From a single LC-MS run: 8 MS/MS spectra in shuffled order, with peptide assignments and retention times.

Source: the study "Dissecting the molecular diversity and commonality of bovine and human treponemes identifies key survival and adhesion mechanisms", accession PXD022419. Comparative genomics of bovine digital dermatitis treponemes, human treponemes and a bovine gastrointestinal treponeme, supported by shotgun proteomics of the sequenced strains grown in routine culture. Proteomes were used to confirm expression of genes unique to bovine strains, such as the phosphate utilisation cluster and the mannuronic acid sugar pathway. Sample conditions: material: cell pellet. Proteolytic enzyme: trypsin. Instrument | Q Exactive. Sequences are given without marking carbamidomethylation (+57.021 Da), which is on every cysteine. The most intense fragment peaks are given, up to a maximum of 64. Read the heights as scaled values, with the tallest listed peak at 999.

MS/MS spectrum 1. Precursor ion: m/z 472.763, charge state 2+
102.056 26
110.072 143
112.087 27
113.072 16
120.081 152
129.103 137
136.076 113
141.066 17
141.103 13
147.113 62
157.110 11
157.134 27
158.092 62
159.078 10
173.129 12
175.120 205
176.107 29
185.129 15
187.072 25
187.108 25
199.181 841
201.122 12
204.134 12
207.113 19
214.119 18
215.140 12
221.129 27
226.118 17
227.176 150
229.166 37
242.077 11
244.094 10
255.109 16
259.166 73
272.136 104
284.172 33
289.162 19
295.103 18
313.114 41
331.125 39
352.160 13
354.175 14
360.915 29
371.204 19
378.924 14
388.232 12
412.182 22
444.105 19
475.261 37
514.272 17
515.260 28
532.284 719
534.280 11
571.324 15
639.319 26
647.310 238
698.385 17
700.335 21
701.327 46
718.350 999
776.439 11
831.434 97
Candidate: LIADGSVNR
Match probability: 0.99
Fragment ions:
102.056 26 ?
110.072 143 ?
112.087 27 immonium R-NH3
113.072 16 ?
120.081 152 ?
129.103 137 ?
136.076 113 ?
141.066 17 ?
141.103 13 ?
147.113 62 ?
157.110 11 y_1-H2O
157.134 27 internal IA-CO
158.092 62 y_1-NH3
159.078 10 internal AD-CO
173.129 12 ?
175.120 205 y_1
176.107 29 ?
185.129 15 internal IA
187.072 25 internal AD
187.108 25 internal SV
199.181 841 a_2
201.122 12 ?
204.134 12 ?
207.113 19 ?
214.119 18 internal VN
215.140 12 ?
221.129 27 ?
226.118 17 ?
227.176 150 b_2
229.166 37 ?
242.077 11 ?
244.094 10 internal ADG
255.109 16 ?
259.166 73 ?
272.136 104 y_2-NH3
284.172 33 ?
289.162 19 y_2
295.103 18 ?
313.114 41 ?
331.125 39 internal ADGS
352.160 13 ?
354.175 14 ?
360.915 29 ?
371.204 19 y_3-NH3
378.924 14 ?
388.232 12 y_3
412.182 22 ?
444.105 19 ?
475.261 37 y_4
514.272 17 y_5-H2O
515.260 28 y_5-NH3
532.284 719 y_5
534.280 11 ?
571.324 15 ?
639.319 26 ?
647.310 238 y_6
698.385 17 ?
700.335 21 y_7-H2O
701.327 46 y_7-NH3
718.350 999 y_7
776.439 11 ?
831.434 97 y_8
Retention time: 25.3 min

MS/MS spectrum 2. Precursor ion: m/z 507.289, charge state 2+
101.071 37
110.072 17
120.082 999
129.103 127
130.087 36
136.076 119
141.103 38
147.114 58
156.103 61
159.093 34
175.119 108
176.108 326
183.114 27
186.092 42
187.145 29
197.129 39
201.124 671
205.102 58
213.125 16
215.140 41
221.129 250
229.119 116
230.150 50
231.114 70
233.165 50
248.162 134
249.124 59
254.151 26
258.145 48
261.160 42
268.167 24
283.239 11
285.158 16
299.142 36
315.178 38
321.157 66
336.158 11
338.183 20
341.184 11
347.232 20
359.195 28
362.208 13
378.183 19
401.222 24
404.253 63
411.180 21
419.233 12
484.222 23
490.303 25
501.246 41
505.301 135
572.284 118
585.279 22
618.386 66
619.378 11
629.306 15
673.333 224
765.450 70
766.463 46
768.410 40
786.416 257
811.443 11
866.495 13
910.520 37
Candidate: FTFLTGVTK
Match probability: 0.99
Fragment ions:
101.071 37 ?
110.072 17 ?
120.082 999 immonium F
129.103 127 y_1-H2O
130.087 36 y_1-NH3
136.076 119 ?
141.103 38 ?
147.114 58 y_1
156.103 61 ?
159.093 34 ?
175.119 108 ?
176.108 326 ?
183.114 27 ?
186.092 42 ?
187.145 29 ?
197.129 39 ?
201.124 671 ?
205.102 58 ?
213.125 16 ?
215.140 41 ?
221.129 250 a_2
229.119 116 ?
230.150 50 y_2-H2O
231.114 70 b_2-H2O
233.165 50 ?
248.162 134 y_2
249.124 59 b_2
254.151 26 ?
258.145 48 internal TGV
261.160 42 ?
268.167 24 ?
283.239 11 ?
285.158 16 ?
299.142 36 ?
315.178 38 ?
321.157 66 ?
336.158 11 ?
338.183 20 ?
341.184 11 ?
347.232 20 y_3
359.195 28 internal TGVT
362.208 13 internal TFL
378.183 19 b_3-H2O
401.222 24 ?
404.253 63 y_4
411.180 21 ?
419.233 12 internal FLTG
484.222 23 ?
490.303 25 ?
501.246 41 ?
505.301 135 y_5
572.284 118 ?
585.279 22 ?
618.386 66 y_6
619.378 11 ?
629.306 15 ?
673.333 224 ?
765.450 70 y_7
766.463 46 ?
768.410 40 ?
786.416 257 ?
811.443 11 ?
866.495 13 y_8
910.520 37 ?
Apparently also in the isolation window: DILTAYYR (2+, m/z 507.77): y_1 175.119, b_2 229.119, y_2 338.183, y_3 501.246, y_4 572.284, y_5 673.333, y_6 786.416
Retention time: 52.0 min

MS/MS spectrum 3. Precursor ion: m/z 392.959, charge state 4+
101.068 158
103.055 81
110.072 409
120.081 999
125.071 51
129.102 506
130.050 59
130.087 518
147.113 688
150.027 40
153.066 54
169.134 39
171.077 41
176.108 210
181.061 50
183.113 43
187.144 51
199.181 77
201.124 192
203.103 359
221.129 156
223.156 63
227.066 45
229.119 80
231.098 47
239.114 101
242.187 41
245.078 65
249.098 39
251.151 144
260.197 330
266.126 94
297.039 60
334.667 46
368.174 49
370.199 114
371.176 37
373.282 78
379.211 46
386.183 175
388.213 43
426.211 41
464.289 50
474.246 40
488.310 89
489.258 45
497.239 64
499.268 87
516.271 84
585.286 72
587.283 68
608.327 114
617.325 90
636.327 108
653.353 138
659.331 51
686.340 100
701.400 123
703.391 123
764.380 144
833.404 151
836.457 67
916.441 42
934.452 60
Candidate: FTHIHQSTEDLIK
Match probability: 0.99
Fragment ions:
101.068 158 ?
103.055 81 ?
110.072 409 immonium H
120.081 999 immonium F
125.071 51 ?
129.102 506 y_1-H2O
130.050 59 ?
130.087 518 y_1-NH3
147.113 688 y_1
150.027 40 ?
153.066 54 ?
169.134 39 ?
171.077 41 ?
176.108 210 ?
181.061 50 ?
183.113 43 ?
187.144 51 y_3++
199.181 77 ?
201.124 192 internal DL-CO
203.103 359 internal TE-CO
221.129 156 a_2
223.156 63 internal HI-CO
227.066 45 internal ED-H2O
229.119 80 internal DL
231.098 47 internal TE
239.114 101 internal TH
242.187 41 y_2-H2O
245.078 65 internal ED
249.098 39 ?
251.151 144 internal HI
260.197 330 y_2
266.126 94 internal HQ
297.039 60 ?
334.667 46 ?
368.174 49 b_3-H2O
370.199 114 ?
371.176 37 ?
373.282 78 y_3
379.211 46 internal IHQ
386.183 175 b_3
388.213 43 internal HIH
426.211 41 b_7++
464.289 50 ?
474.246 40 ?
488.310 89 y_4
489.258 45 internal THIH
497.239 64 ?
499.268 87 b_4
516.271 84 internal HIHQ
585.286 72 ?
587.283 68 ?
608.327 114 a_5
617.325 90 ?
636.327 108 b_5
653.353 138 ?
659.331 51 ?
686.340 100 ?
701.400 123 ?
703.391 123 ?
764.380 144 b_6
833.404 151 b_7-H2O
836.457 67 ?
916.441 42 ?
934.452 60 b_8-H2O
Retention time: 30.6 min

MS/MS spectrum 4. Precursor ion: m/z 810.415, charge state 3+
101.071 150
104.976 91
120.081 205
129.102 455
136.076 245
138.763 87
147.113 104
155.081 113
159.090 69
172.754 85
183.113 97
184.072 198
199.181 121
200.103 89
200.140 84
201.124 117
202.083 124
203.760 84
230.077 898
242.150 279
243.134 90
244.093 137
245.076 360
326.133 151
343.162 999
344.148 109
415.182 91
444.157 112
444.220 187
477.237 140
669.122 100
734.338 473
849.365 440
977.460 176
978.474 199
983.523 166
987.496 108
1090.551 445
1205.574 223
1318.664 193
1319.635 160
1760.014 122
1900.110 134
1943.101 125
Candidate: NDLLQAVDEILDLKDQESNTR
Match probability: 0.99
Fragment ions:
101.071 150 immonium Q
104.976 91 ?
120.081 205 ?
129.102 455 ?
136.076 245 ?
138.763 87 ?
147.113 104 ?
155.081 113 ?
159.090 69 ?
172.754 85 ?
183.113 97 ?
184.072 198 ?
199.181 121 ?
200.103 89 internal QA
200.140 84 ?
201.124 117 ?
202.083 124 a_2
203.760 84 ?
230.077 898 b_2
242.150 279 internal LQ
243.134 90 internal EI
244.093 137 internal DQ
245.076 360 internal DE
326.133 151 b_3-NH3
343.162 999 b_3
344.148 109 internal VDE
415.182 91 internal AVDE
444.157 112 ?
444.220 187 ?
477.237 140 y_4
669.122 100 ?
734.338 473 y_6
849.365 440 y_7
977.460 176 y_8
978.474 199 y_17-H2O++
983.523 166 ?
987.496 108 y_17++
1090.551 445 y_9
1205.574 223 y_10
1318.664 193 y_11
1319.635 160 ?
1760.014 122 ?
1900.110 134 ?
1943.101 125 ?
Retention time: 86.9 min

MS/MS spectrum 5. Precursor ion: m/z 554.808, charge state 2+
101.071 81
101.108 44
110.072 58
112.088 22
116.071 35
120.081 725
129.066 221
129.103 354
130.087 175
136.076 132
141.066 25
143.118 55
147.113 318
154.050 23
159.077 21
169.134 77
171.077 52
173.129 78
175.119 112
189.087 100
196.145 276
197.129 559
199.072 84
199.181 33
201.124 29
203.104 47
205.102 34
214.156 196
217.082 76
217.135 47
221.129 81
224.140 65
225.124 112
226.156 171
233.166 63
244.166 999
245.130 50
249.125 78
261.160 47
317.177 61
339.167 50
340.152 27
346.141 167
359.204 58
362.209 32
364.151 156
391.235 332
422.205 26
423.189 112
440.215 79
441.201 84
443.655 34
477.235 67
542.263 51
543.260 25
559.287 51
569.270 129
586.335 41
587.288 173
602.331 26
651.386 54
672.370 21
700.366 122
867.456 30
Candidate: QIDTFIFPK
Match probability: 0.99
Fragment ions:
101.071 81 a_1
101.108 44 immonium K
110.072 58 ?
112.088 22 ?
116.071 35 ?
120.081 725 immonium F
129.066 221 ?
129.103 354 y_1-H2O
130.087 175 y_1-NH3
136.076 132 ?
141.066 25 ?
143.118 55 ?
147.113 318 y_1
154.050 23 ?
159.077 21 ?
169.134 77 ?
171.077 52 ?
173.129 78 ?
175.119 112 ?
189.087 100 internal DT-CO
196.145 276 ?
197.129 559 ?
199.072 84 internal DT-H2O
199.181 33 ?
201.124 29 ?
203.104 47 ?
205.102 34 ?
214.156 196 a_2
217.082 76 internal DT
217.135 47 internal FP-CO
221.129 81 internal TF-CO
224.140 65 b_2-H2O
225.124 112 b_2-NH3
226.156 171 y_2-H2O
233.166 63 internal FI-CO
244.166 999 y_2
245.130 50 internal FP
249.125 78 internal TF
261.160 47 internal FI
317.177 61 ?
339.167 50 b_3-H2O
340.152 27 b_3-NH3
346.141 167 internal DTF-H2O
359.204 58 ?
362.209 32 internal TFI
364.151 156 internal DTF
391.235 332 y_3
422.205 26 ?
423.189 112 ?
440.215 79 b_4-H2O
441.201 84 b_4-NH3
443.655 34 ?
477.235 67 internal IDTF
542.263 51 ?
543.260 25 ?
559.287 51 ?
569.270 129 ?
586.335 41 ?
587.288 173 b_5-H2O
602.331 26 ?
651.386 54 y_5
672.370 21 ?
700.366 122 b_6-H2O
867.456 30 y_7
Retention time: 56.0 min

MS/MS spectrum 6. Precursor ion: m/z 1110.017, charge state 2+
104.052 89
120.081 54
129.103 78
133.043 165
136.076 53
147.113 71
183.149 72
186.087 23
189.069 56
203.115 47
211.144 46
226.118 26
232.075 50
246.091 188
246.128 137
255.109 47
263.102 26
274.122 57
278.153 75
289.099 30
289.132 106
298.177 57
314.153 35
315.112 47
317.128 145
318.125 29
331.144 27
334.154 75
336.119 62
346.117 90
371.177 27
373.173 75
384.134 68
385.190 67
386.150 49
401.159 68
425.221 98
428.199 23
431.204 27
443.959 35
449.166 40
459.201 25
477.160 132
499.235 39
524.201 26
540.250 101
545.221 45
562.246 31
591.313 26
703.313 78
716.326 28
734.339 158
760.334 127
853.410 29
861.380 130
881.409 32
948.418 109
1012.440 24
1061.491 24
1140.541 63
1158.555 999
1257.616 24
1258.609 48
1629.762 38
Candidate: MGGACIGSDLVPLSTGYDFMK
Match probability: 0.99
Fragment ions:
104.052 89 immonium M
120.081 54 immonium F
129.103 78 y_1-H2O
133.043 165 immonium C(cam)
136.076 53 immonium Y
147.113 71 y_1
183.149 72 internal PL-CO
186.087 23 internal GGA
189.069 56 b_2
203.115 47 ?
211.144 46 internal PL
226.118 26 ?
232.075 50 internal AC
246.091 188 b_3
246.128 137 internal CI-CO
255.109 47 ?
263.102 26 internal DF
274.122 57 internal CI
278.153 75 y_2
289.099 30 ?
289.132 106 a_4
298.177 57 internal PLS
314.153 35 ?
315.112 47 ?
317.128 145 b_4
318.125 29 ?
331.144 27 internal CIG
334.154 75 ?
336.119 62 internal GYD
346.117 90 internal GGAC
371.177 27 ?
373.173 75 internal IGSD
384.134 68 ?
385.190 67 ?
386.150 49 ?
401.159 68 ?
425.221 98 y_3
428.199 23 ?
431.204 27 ?
443.959 35 ?
449.166 40 a_5
459.201 25 ?
477.160 132 b_5
499.235 39 ?
524.201 26 ?
540.250 101 y_4
545.221 45 ?
562.246 31 ?
591.313 26 ?
703.313 78 y_5
716.326 28 ?
734.339 158 ?
760.334 127 y_6
853.410 29 ?
861.380 130 y_7
881.409 32 ?
948.418 109 y_8
1012.440 24 ?
1061.491 24 ?
1140.541 63 y_10-H2O
1158.555 999 y_10
1257.616 24 y_11
1258.609 48 ?
1629.762 38 ?
Retention time: 71.0 min

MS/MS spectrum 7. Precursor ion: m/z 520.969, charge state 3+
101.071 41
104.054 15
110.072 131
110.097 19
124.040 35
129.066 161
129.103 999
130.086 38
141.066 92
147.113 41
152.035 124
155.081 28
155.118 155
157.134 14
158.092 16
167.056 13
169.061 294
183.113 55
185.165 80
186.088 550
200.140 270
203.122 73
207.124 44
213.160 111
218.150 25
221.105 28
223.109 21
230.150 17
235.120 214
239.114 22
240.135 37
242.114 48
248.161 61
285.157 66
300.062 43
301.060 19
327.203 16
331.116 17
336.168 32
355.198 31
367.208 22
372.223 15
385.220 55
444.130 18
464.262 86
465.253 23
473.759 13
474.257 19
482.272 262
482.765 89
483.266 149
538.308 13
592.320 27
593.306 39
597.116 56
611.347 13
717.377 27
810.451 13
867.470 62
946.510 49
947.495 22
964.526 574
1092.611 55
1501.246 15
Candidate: GQVLAKPGSIQPHTK
Match probability: 0.99
Fragment ions:
101.071 41 immonium Q
104.054 15 ?
110.072 131 immonium H
110.097 19 ?
124.040 35 ?
129.066 161 ?
129.103 999 y_1-H2O
130.086 38 y_1-NH3
141.066 92 ?
147.113 41 y_1
152.035 124 ?
155.081 28 internal PG
155.118 155 ?
157.134 14 ?
158.092 16 a_2
167.056 13 ?
169.061 294 b_2-NH3
183.113 55 ?
185.165 80 internal VL-CO
186.088 550 b_2
200.140 270 internal AK
203.122 73 ?
207.124 44 internal PH-CO
213.160 111 internal VL
218.150 25 ?
221.105 28 internal HT-H2O
223.109 21 ?
230.150 17 y_2-H2O
235.120 214 internal PH
239.114 22 internal HT
240.135 37 ?
242.114 48 internal PGS
248.161 61 y_2
285.157 66 b_3
300.062 43 ?
301.060 19 ?
327.203 16 ?
331.116 17 ?
336.168 32 internal PHT
355.198 31 internal PGSI
367.208 22 y_3-H2O
372.223 15 ?
385.220 55 y_3
444.130 18 ?
464.262 86 y_4-H2O
465.253 23 ?
473.759 13 y_9-H2O++
474.257 19 ?
482.272 262 y_4
482.765 89 y_9++
483.266 149 ?
538.308 13 ?
592.320 27 y_5-H2O
593.306 39 y_5-NH3
597.116 56 ?
611.347 13 ?
717.377 27 ?
810.451 13 y_7
867.470 62 y_8
946.510 49 y_9-H2O
947.495 22 y_9-NH3
964.526 574 y_9
1092.611 55 y_10
1501.246 15 ?
Retention time: 22.2 min

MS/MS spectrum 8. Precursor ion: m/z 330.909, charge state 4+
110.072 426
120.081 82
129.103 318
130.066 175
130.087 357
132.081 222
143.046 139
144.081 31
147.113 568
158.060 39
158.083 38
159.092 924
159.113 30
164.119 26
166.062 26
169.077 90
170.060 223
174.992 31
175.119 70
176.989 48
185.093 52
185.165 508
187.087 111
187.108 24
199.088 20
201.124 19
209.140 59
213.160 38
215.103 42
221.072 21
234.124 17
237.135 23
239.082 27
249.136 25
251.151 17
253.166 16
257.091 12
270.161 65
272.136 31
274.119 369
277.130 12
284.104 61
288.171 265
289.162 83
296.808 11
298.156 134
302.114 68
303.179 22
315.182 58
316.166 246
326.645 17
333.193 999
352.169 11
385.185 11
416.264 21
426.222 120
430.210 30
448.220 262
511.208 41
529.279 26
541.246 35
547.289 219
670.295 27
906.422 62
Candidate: DWIHVEDHNR
Match probability: 0.99
Fragment ions:
110.072 426 immonium H
120.081 82 ?
129.103 318 ?
130.066 175 ?
130.087 357 ?
132.081 222 ?
143.046 139 ?
144.081 31 ?
147.113 568 ?
158.060 39 ?
158.083 38 ?
159.092 924 immonium W
159.113 30 ?
164.119 26 ?
166.062 26 ?
169.077 90 ?
170.060 223 ?
174.992 31 ?
175.119 70 y_1
176.989 48 ?
185.093 52 ?
185.165 508 ?
187.087 111 ?
187.108 24 ?
199.088 20 ?
201.124 19 ?
209.140 59 ?
213.160 38 ?
215.103 42 ?
221.072 21 ?
234.124 17 ?
237.135 23 ?
239.082 27 ?
249.136 25 ?
251.151 17 ?
253.166 16 ?
257.091 12 ?
270.161 65 ?
272.136 31 y_2-NH3
274.119 369 a_2
277.130 12 ?
284.104 61 b_2-H2O
288.171 265 ?
289.162 83 y_2
296.808 11 ?
298.156 134 ?
302.114 68 b_2
303.179 22 ?
315.182 58 ?
316.166 246 ?
326.645 17 ?
333.193 999 ?
352.169 11 ?
385.185 11 y_6++
416.264 21 ?
426.222 120 y_3
430.210 30 ?
448.220 262 ?
511.208 41 ?
529.279 26 ?
541.246 35 y_4
547.289 219 ?
670.295 27 y_5
906.422 62 y_7
Retention time: 32.0 min